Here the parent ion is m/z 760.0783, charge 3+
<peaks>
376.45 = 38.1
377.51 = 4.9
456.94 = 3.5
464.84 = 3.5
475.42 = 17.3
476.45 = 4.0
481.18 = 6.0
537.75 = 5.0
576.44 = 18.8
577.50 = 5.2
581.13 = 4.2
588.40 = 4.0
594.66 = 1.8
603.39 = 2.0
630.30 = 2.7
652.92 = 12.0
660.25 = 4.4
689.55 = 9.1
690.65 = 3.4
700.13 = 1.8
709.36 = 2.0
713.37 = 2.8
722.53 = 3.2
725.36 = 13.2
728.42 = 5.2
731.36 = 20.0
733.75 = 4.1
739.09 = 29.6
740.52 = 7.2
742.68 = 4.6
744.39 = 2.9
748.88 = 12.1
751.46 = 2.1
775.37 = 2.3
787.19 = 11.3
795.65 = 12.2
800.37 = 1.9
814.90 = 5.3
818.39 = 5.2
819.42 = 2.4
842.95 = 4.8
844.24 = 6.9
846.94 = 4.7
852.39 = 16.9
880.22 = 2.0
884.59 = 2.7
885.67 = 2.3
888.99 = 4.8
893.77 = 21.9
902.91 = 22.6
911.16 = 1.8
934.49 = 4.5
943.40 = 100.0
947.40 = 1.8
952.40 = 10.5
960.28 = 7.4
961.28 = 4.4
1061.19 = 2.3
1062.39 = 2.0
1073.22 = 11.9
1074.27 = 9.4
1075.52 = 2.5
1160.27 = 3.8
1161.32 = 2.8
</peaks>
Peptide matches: {"(+229.16)-SLTDENALSGNEELTVK(+229.16)": "secure, 99%"}
PTMs: a TMT 6/10/11-plex tag on the N-terminus and a TMT 6/10/11-plex tag on K17
Chemical formula: C91[13C]8H166N22[15N]2O36
Monoisotopic mass: 2277.2106 Da
Precursor error: +1.1 ppm
Precursor neutral mass: 2277.213 Da
Cleavage: one end was not made by the enzyme
Fragment annotation: 376.45 y1 | 475.42 y2 | 576.44 y3 | 689.55 y4 | 775.37 b5 | 731.36 b12++ | 795.65 b13++ | 852.39 b14++ | 902.91 b15++ | 952.40 b16++ | 893.77 b15-H2O++ | 943.40 b16-H2O++ or b7-NH3 | 377.51 y1 M+1 | 476.45 y2 M+1 | 577.50 y3 M+1 | 690.65 y4 M+1

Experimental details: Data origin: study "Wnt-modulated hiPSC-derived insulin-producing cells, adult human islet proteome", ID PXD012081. organism=Homo sapiens. Proteins were proteolysed with trypsin. Acquisition: CID on Orbitrap Fusion. Fragments were measured at unit resolution, so match them within 0.5 m/z.